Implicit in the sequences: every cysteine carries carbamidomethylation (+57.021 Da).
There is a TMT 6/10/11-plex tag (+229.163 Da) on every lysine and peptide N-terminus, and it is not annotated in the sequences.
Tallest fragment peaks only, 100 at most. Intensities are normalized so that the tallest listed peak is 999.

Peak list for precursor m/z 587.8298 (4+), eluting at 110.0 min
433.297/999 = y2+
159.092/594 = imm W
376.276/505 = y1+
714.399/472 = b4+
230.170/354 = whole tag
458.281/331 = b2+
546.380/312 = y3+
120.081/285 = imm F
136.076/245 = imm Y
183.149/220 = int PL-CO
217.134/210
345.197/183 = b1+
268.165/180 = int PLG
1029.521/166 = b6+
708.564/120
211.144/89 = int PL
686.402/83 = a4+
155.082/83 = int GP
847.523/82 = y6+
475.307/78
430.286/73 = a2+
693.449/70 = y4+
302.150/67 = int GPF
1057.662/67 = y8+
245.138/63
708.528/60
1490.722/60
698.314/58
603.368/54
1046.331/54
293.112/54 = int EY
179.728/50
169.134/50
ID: DIQQWEYVPLGPFLGK, very high
Calculated mass: 2347.2982 Da
Intensity explained: 87%
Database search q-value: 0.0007
From protein: Fumarylacetoacetase (Fah, P35505)
Location: 238-253
Species: Mus musculus
Measured neutral mass: 2347.290 Da
Residues whose order the peaks leave open: W5-E6, Y7-V8, P9-L10, G11-P12

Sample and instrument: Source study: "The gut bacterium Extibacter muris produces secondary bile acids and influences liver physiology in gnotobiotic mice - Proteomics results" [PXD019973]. organism=Mus musculus. The sample: material: liver. The proteins underwent trypsin digestion. Acquired on Q Exactive HF.